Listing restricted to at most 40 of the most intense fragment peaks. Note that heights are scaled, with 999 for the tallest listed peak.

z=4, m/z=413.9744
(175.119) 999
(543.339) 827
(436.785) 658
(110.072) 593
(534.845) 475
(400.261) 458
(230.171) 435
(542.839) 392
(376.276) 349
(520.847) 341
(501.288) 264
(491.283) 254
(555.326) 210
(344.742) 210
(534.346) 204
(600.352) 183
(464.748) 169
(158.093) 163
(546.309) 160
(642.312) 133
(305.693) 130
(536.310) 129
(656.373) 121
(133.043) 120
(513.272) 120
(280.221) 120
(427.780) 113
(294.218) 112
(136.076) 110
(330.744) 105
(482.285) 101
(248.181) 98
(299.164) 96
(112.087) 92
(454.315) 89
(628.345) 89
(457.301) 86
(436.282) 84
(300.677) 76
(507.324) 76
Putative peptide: [TMT6plex]-GFGHPPASHC[Carbamidomethyl]K[TMT6plex]
Match probability: 99%
Modified residues: a TMT 6/10/11-plex tag on the N-terminus, carbamidomethylation on C10 and a TMT 6/10/11-plex tag on K11; Formula: C68[13C]8H115N19[15N]2O18S; Calculated mass: 1651.8659 Da; Precursor error: +1.6 ppm; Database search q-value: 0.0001; Order not fixed by the main ion series: G1-G3, P6-H9
Peak identities:
imm(H) 110.072
imm(C(cam)) 133.043
cleaved tag 230.171
y(1)+ 376.276
y(6)++ 464.748
b(3)+ 491.283
y(7)++ 513.272
y(2)+ 536.310
b(4)+ 628.345

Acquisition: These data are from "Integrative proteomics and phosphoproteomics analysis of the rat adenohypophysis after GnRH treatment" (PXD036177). Sample origin: Rattus norvegicus. Sample details: material: adenohypophysis; multiplexed conditions: negative control and GnRH (gonadorelin) treated. Proteins were proteolysed with trypsin. Instrument: Q Exactive HF (fragmentation by HCD).